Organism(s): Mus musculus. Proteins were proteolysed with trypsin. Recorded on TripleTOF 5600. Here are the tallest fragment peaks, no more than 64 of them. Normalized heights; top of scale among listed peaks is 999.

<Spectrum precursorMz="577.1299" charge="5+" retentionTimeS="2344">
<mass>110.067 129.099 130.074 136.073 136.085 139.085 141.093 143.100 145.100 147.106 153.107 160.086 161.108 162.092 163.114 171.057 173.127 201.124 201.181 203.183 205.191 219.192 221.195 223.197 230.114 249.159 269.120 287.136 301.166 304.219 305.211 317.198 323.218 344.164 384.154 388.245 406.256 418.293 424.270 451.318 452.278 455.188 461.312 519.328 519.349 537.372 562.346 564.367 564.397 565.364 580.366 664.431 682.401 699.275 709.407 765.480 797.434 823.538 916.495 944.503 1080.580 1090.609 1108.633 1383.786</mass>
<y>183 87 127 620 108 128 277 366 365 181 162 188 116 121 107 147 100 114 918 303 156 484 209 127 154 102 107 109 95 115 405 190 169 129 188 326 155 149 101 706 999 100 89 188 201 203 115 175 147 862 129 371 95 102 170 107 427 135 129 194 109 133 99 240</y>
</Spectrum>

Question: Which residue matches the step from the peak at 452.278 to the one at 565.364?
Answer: For a gap of 113.086, the match is leucine or isoleucine (L/I), with residue mass 113.084.

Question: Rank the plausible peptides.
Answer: (+304.21)-FLVTQGASIYIENK(+304.21)EEK(+304.21)
Certainty: 0.99
Runners-up: none

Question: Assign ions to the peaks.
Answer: 287.136 is int(TQG); 305.211 is intact tag; 451.318 is y1; 452.278 is b1; 537.372 is a2; 562.346 is y2-18; 565.364 is b2; 580.366 is y2; 664.431 is b3; 709.407 is y3; 765.480 is b4; 1090.609 is b8-18; 1108.633 is b8

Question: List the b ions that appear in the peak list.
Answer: b1, b2, b3, b4 and b8.

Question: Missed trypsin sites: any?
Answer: Missed sites: 1, after K14.

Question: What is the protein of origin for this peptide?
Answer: 26S proteasome non-ATPase regulatory subunit 10 (Psmd10, Q9Z2X2), residues 190 to 206.

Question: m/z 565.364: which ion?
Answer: Ion b2 is the peak at m/z 565.364: the first 2 residues (FL), charge 1+.